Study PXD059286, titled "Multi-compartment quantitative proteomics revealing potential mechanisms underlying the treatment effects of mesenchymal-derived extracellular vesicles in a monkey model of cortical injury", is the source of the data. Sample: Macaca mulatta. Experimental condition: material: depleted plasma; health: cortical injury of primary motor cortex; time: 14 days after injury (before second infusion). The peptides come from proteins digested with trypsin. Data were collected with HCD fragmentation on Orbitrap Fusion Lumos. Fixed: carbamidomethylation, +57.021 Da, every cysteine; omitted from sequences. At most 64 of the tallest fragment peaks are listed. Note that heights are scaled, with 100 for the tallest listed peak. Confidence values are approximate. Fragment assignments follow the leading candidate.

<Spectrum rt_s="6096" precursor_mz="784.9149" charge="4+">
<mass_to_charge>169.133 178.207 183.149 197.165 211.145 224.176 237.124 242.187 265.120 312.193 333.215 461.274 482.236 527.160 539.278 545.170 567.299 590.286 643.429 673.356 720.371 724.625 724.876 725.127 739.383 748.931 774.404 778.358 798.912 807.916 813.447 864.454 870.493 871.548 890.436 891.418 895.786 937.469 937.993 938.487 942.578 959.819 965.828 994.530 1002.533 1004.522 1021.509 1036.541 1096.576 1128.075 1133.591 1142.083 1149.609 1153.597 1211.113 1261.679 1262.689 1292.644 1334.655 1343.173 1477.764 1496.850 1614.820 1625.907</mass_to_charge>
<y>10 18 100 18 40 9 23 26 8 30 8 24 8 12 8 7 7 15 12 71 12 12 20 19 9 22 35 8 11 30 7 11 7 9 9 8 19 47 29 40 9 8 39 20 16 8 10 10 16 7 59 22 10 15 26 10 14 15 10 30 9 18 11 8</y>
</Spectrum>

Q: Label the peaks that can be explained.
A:
m/z 333.215: y3 +SVK
m/z 461.274: y4 +Q
m/z 673.356: y6 +PD
m/z 774.404: y7 +T
m/z 937.469: y8 +Y
m/z 1036.541: y9 +V
m/z 1133.591: y10 +P
m/z 567.299: y10^2+
m/z 1261.679: y11 +K
m/z 1477.764: y13 +TD
m/z 739.383: y13^2+
m/z 1614.820: y14 +H
m/z 807.916: y14^2+
m/z 864.454: y15^2+ +I
m/z 937.993: y16^2+ +F
m/z 994.530: y17^2+ +L
m/z 1096.576: y19^2+ +GF
m/z 1153.597: y20^2+ +N
m/z 1211.113: y21^2+ +D
m/z 1292.644: y22^2+ +Y
m/z 1343.173: y23^2+ +T
m/z 895.786: y23^3+
m/z 965.828: y25^3+ +PI
m/z 724.625: y25^4+
m/z 242.187: b2 +KI
m/z 1002.533: b9
m/z 1149.609: b10 +F
m/z 1262.689: b11 +L
m/z 938.487: b16^2+
m/z 798.912: y14-H2O^2+
m/z 1334.655: y23-NH3^2+
m/z 224.176: b2-H2O
m/z 813.447: b7-H2O
m/z 183.149: internal-IP-CO
m/z 211.145: internal-IP
m/z 237.124: internal-TY-CO
m/z 265.120: internal-TY
m/z 312.193: internal-PIT
m/z 482.236: internal-HTDK
m/z 590.286: internal-PITYD
m/z 724.876: y25^4+ M+1
m/z 725.127: y25^4+ M+2

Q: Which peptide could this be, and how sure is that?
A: KIPITYDNGFLFIHTDKPVYTPDQSVK
Confidence: high, 99%